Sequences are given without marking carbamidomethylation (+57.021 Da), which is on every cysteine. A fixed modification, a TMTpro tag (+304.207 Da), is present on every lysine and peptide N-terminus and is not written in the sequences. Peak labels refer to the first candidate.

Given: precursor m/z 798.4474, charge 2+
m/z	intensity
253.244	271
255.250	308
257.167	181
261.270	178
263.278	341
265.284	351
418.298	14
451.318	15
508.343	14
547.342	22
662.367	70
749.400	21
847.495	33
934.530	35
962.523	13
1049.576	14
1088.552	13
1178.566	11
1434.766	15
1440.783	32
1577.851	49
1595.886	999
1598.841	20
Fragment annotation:
- 451.318: y1 +K
- 508.343: y2 +G
- 847.495: y5 +PNQ
- 934.530: y6 +S
- 418.298: b1 +L
- 547.342: b2 +E
- 662.367: b3 +D
- 749.400: b4 +S
- 1088.552: b7 +PNQ
- 1595.886: prec
Proposed sequence: LEDSPNQGK, 90%
Modifications: only the fixed ones | Formula: C56[13C]14H116N14[15N]4O23 | Share of listed intensity explained: 41% | Backbone bonds with an ion: 6 of 8 | Precursor neutral mass: 1594.880 Da | Residues the ladder does not order: P5-Q7

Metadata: Sample from Cricetulus griseus. Conditions of this sample: run type: fraction series; strain: CHO-K1 GS; material: cells; extract: tryptic peptides, high pH reversed-phase fraction; fraction: fraction 2. Proteolysis: trypsin. Instrument | timsTOF Pro.